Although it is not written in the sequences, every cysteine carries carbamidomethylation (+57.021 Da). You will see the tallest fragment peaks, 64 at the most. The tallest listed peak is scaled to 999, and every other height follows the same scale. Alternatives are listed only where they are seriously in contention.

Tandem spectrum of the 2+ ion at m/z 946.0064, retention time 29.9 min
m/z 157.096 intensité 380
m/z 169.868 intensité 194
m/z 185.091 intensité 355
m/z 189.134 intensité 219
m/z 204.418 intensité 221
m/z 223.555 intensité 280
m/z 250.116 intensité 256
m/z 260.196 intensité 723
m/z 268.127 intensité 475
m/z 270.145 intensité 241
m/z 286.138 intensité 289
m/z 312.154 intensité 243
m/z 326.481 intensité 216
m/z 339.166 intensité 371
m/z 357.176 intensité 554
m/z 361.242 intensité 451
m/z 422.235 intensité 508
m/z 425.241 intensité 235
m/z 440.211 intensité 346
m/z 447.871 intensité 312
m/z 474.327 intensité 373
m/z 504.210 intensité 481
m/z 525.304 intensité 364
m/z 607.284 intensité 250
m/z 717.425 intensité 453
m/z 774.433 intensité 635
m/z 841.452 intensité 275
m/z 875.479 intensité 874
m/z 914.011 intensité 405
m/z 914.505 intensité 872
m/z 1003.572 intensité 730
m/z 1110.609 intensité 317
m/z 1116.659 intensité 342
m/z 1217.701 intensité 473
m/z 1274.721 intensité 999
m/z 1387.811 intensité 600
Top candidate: SPTAM[+15.9949]LGTIKTGQDLTIK [99%]
Mods: oxidation on M5
Calculated monoisotopic mass: 1890.0132 Da
Precursor error: -7.9 ppm
Protein: Lipid/polyisoprenoid-binding YceI-like domain-containing protein (Fjoh_1780, A5FJ04)
Location: 168-185
Taxon: Flavobacterium johnsoniae
Measured neutral mass: 1889.998 Da
Stretches of unproven order: S1-P2, G12-D14, I17-K18
Assigned peaks:
- 157.096: a2
- 185.091: b2
- 260.196: y2
- 268.127: b3-H2O
- 270.145: internal PTA
- 286.138: b3
- 339.166: b4-H2O
- 357.176: b4
- 361.242: y3
- 440.211: b5-CH4SO
- 474.327: y4
- 504.210: b5
- 774.433: y7
- 875.479: y8
- 914.011: precursor-CH4SO^2
- 914.505: precursor-CH4SO^2 isotope
- 1003.572: y9
- 1110.609: b12-CH4SO
- 1116.659: y10
- 1217.701: y11
- 1274.721: y12
- 1387.811: y13

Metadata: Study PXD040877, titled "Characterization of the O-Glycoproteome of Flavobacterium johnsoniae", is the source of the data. In terms of species, the sample is from Flavobacterium johnsoniae UW101. Sample conditions: strain: UW101; material: soluble fraction; extract: SDS-PAGE gel bands, trypsin digest. Proteolysis was carried out with trypsin. Mass spectrometer used: Orbitrap Fusion Lumos.